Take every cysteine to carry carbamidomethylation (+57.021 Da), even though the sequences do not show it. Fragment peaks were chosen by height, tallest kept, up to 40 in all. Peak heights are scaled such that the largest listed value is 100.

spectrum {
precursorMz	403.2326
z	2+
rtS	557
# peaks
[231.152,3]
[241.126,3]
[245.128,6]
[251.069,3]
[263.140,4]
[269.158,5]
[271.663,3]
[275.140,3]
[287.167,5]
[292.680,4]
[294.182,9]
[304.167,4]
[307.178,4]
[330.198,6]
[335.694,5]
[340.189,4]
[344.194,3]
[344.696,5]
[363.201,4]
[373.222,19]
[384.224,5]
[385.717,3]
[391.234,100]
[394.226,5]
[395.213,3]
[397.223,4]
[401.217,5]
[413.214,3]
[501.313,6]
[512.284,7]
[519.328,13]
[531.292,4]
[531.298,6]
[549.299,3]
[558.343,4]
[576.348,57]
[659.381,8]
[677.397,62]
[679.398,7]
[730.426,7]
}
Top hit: GATGKPFK
P(correct): 99%
Modifications: none | Chemical formula: C37H60N10O10 | Calculated mass: 804.4494 Da | Mass error: +1.6 ppm | Cleavages seen: 5 of 7
Identified fragments:
- 294.18: y2
- 391.23: y3
- 519.33: y4
- 576.35: y5
- 677.40: y6
- 512.28: b6
- 373.22: y3-H2O
- 659.38: y6-H2O
- 330.20: y6-H2O++
- 730.43: y7-H2O
- 397.22: b5-H2O
- 394.23: parent-H2O++
- 245.13: internal PF
- 384.22: internal TGKP

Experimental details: Species: Caulobacter vibrioides NA1000. Experimental condition: strain: NA1000; medium: PYE. Digestion enzyme: trypsin. Spectrometer: timsTOF Pro.